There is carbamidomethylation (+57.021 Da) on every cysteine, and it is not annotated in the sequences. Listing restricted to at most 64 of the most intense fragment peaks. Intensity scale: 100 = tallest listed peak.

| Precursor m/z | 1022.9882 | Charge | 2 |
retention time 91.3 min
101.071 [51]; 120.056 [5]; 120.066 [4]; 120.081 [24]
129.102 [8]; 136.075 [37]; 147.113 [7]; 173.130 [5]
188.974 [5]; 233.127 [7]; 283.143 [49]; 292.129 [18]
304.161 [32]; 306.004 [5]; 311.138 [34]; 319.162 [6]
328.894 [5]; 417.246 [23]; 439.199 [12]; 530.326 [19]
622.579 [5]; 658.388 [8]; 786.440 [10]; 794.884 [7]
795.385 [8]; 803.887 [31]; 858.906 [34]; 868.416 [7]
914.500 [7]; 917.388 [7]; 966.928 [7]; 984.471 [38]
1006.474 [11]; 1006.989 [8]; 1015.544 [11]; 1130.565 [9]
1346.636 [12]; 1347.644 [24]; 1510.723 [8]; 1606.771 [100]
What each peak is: 101.071 (Q immonium), 120.081 (F immonium), 136.075 (Y immonium), 283.143 (a2), 292.129 (int. YQ), 304.161 (y2), 311.138 (b2), 417.246 (y3), 439.199 (b3), 530.326 (y4), 658.388 (y5), 786.440 (y6), 794.884 (y13-H2O 2+), 795.385 (y13-NH3 2+), 803.887 (y13 2+), 858.906 (y14-H2O 2+), 914.500 (y7), 1015.544 (y8), 1130.565 (y9), 1346.636 (y11), 1606.771 (y13)
Potential peptides:
  FYQPYSEDTQQQIIRE (99%)
Mods: none
Molecular formula: C91H133N23O31
Theoretical neutral mass: 2043.9538 Da
Matched intensity: 76%
Bonds covered: 11 of 15
Neutral mass: 2043.962 Da
Order not shown by the fragments: F1-Y2, P4-Y5, S6-E7, R15-E16

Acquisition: The origin of the sample is Homo sapiens. Conditions of this sample: method: Q Exactive, LC-MS/MS. Fragmentation by HCD.